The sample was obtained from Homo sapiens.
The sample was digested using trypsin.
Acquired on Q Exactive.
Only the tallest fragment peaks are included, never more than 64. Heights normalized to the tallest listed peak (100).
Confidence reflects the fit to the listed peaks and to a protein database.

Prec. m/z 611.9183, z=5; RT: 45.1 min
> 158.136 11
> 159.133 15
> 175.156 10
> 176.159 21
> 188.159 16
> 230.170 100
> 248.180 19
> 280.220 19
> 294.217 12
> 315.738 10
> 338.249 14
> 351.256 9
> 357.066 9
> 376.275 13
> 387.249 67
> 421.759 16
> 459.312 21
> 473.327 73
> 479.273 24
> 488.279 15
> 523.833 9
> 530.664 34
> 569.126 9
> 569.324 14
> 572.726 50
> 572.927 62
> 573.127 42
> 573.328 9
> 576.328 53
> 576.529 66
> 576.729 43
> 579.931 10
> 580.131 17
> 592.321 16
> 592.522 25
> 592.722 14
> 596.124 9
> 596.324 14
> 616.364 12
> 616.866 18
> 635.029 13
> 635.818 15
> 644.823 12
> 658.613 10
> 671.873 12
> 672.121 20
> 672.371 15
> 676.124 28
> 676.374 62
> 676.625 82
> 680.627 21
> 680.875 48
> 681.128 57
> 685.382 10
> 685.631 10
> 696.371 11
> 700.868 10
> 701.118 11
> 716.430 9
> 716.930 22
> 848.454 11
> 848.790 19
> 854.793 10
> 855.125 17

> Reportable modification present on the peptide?
Yes: a TMT 6/10/11-plex tag on the N-terminus, a TMT 6/10/11-plex tag on K1, phosphorylation on S4, phosphorylation on S6, a TMT 6/10/11-plex tag on K9, a TMT 6/10/11-plex tag on K14 and a TMT 6/10/11-plex tag on K16.

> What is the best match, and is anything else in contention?
1. [TMT6plex]-K[TMT6plex]ADS[Phospho]DS[Phospho]EDK[TMT6plex]GEESK[TMT6plex]PK[TMT6plex] (confidence 0.85)
2. [TMT6plex]-K[TMT6plex]ADS[Phospho]DSEDK[TMT6plex]GEES[Phospho]K[TMT6plex]PK[TMT6plex] (confidence 0.10)
Localization is not certain.

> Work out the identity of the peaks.
230.17 tag ion, 294.22 b1(2+), 376.28 y1, 387.25 b3(2+), 421.76 b4-H3PO4(2+), 459.31 y4(2+), 473.33 y2, 479.27 b5-H3PO4(2+), 523.83 y5(2+), 530.66 y8(3+), 592.32 precursor-H3PO4(5+), 592.52 precursor-H3PO4(5+) isotope, 592.72 precursor-H3PO4(5+) 2nd isotope, 616.87 y7(2+)

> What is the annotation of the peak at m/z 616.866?
The peak at m/z 616.866 is y7(2+): the last 7 residues (GEESKPK), charge 2+.